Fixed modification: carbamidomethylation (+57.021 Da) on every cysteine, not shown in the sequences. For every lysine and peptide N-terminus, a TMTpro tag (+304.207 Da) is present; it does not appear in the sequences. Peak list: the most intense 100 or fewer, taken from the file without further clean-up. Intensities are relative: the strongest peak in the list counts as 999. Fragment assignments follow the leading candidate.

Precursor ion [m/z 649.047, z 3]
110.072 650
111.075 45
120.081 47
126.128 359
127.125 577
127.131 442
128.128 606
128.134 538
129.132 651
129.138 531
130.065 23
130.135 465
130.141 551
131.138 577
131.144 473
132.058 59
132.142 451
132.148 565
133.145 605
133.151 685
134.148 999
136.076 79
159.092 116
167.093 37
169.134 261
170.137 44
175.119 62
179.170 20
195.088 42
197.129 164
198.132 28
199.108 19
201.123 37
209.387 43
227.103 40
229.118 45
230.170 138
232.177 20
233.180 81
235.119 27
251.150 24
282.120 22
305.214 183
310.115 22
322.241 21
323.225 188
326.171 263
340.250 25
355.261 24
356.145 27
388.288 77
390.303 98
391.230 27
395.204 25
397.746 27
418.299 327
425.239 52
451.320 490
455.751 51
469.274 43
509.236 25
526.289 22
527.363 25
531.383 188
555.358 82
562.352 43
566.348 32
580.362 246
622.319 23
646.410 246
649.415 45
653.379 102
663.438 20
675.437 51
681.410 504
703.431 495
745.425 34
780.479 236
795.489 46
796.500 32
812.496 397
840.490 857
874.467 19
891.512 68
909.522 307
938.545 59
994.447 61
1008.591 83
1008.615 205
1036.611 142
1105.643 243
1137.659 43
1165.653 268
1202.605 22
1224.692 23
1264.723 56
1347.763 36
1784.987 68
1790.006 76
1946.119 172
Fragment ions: 451.320 y1+ +K | 580.362 y2+ +E | 681.410 y3+ +T | 780.479 y4+ +V | 909.522 y5+ +E | 1008.591 y6+ +V | 1105.643 y7+ +P | 418.299 b1+ +I | 531.383 b2+ +I | 646.410 b3+ +D | 703.431 b4+ +G | 840.490 b5+ +H | 469.274 b6++ +P | 1036.611 b7+ +V | 1165.653 b8+ +E | 1264.723 b9+ +V | 562.352 y2-H2O+ | 891.512 y5-H2O+ | 1224.692 y8-H2O+ | 1347.763 b10-H2O+ | 390.303 a1+ | 675.437 a4+ | 812.496 a5+ | 1008.615 a7+ | 1137.659 a8+ | 167.093 internal GH-CO | 169.134 internal PV-CO | 195.088 internal GH | 197.129 internal PV | 201.123 internal VT | 229.118 internal ID | 235.119 internal HP | 310.115 internal DGH | 326.171 internal PVE | 425.239 internal PVEV | 526.289 internal PVEVT | 110.072 immonium H | 305.214 whole tag | 126.128 reporter | 127.125 reporter | 127.131 reporter | 128.128 reporter | 128.134 reporter | 129.132 reporter | 129.138 reporter | 130.135 reporter | 130.141 reporter | 131.138 reporter | 131.144 reporter | 132.142 reporter | 132.148 reporter | 133.145 reporter | 133.151 reporter | 134.148 reporter | 111.075 immonium H iso1 | 170.137 internal PV-CO iso1 | 198.132 internal PV iso1
Likeliest peptide: IIDGHPVEVTEK
Assignment confidence: near certain, 99%
Modified residues: only the fixed ones
Molecular formula: C75[13C]14H147N17[15N]4O26
Intensity explained: 88%
Backbone bonds with an ion: 11 of 11
From protein: Periostin (POSTN, A0A9F2WF84)
Protein positions: 732-743
Neutral mass: 1944.119 Da

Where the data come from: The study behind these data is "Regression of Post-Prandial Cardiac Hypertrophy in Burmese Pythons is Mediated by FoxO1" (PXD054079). The sample comes from Python bivittatus. Sample details: material: heart ventricle tissue; mixed: pooled feeding timepoints (TMT multiplex). Protein cleavage by trypsin. Tandem mass spectra were obtained on Q Exactive HF-X. Fragments with a clear isotope pattern were recalculated as singly charged ions.